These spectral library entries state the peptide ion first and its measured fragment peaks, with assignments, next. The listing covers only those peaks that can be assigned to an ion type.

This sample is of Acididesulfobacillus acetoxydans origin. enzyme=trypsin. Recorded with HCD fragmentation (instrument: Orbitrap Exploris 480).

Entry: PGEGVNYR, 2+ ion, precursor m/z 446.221
[127.087,9] a2
[155.082,23] b2
[158.093,4] y1-NH3
[175.120,24] y1
[284.126,6] b3
[435.200,4] y3-NH3
[452.229,9] y3
[551.293,6] y4
[608.319,27] y5
[737.362,25] y6
[776.369,4] y7-H2O
[794.384,100] y7
Chance of being right: 0.99

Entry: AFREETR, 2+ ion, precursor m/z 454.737
[112.088,14] imm. R-NH3
[120.081,30] imm. F
[158.093,12] y1-NH3
[175.120,34] y1
[191.119,42] a2
[219.114,11] b2
[259.142,8] y2-NH3
[276.168,100] y2
[337.168,10] y5-NH3(2+)
[345.682,5] y5(2+)
[375.214,10] b3
[405.210,12] y3
[410.703,19] y6-NH3(2+)
[419.217,5] y6(2+)
[445.729,8] p-H2O(2+)
[446.223,28] p-NH3(2+)
[504.258,10] b4
[516.242,6] y4-H2O
[534.255,36] y4
[605.307,33] a5
[633.303,92] b5
[673.331,50] y5-NH3
[706.354,9] a6
[716.340,6] b6-H2O
[734.352,19] b6
[820.401,18] y6-NH3
Chance of being right: 0.99

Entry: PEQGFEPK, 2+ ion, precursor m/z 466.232
[120.081,18] imm. F
[129.103,69] y1-H2O
[147.114,33] y1
[199.109,61] a2
[226.156,18] y2-H2O
[227.104,41] b2
[244.167,100] y2
[577.298,21] y5
[705.361,32] y6
[834.401,45] y7
Chance of being right: 0.99

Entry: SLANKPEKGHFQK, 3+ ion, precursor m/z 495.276
[129.103,100] y1-H2O
[130.087,3] y1-NH3
[147.114,7] y1
[173.129,49] a2
[201.125,12] b2
[258.147,4] y2-NH3
[275.173,3] y2
[437.229,3] y7(2+)
[477.252,3] y8-NH3(2+)
[485.763,5] y8(2+)
[549.806,5] y9(2+)
[616.326,3] y5
[633.837,5] y11-NH3(2+)
[642.349,34] y11(2+)
[698.893,3] y12(2+)
[952.498,3] y8-H2O
[970.515,22] y8
Chance of being right: 0.99